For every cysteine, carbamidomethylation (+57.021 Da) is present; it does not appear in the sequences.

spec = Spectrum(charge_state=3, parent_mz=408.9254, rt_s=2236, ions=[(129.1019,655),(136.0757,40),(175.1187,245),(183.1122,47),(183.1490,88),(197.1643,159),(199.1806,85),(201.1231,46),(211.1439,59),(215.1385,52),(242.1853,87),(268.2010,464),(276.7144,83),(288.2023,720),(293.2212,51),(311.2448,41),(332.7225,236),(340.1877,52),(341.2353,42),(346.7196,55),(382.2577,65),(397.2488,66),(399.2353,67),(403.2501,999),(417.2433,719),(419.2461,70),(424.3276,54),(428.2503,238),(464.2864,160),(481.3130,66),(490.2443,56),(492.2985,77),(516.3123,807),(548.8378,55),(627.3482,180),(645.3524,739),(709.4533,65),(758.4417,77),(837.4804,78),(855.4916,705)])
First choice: KLKPLEVELR
Match confidence: 99%
Other contenders: n/a
Mods: none; Formula: C56H101N15O15; Calculated mass: 1223.7602 Da; Share of listed intensity explained: 71%; Backbone bonds with an ion: 9 of 9; Species: Homo sapiens; Residues the ladder does not order: none
Ion assignments: 175.1187 is y1, 288.2023 is y2, 417.2433 is y3, 516.3123 is y4, 645.3524 is y5, 758.4417 is y6, 855.4916 is y7, 428.2503 is y7++, 492.2985 is y8++, 548.8378 is y9++, 242.1853 is b2, 709.4533 is b6, 399.2353 is y3-H2O, 627.3482 is y5-H2O, 837.4804 is y7-H2O, 419.2461 is y7-H2O++, 346.7196 is b6-NH3++, 403.2501 is parent-NH3+++, 183.1490 is internal PL-CO, 211.1439 is internal PL, 340.1877 is internal PLE

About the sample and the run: In terms of species, the sample is from Homo sapiens. Fragmentation mode: HCD.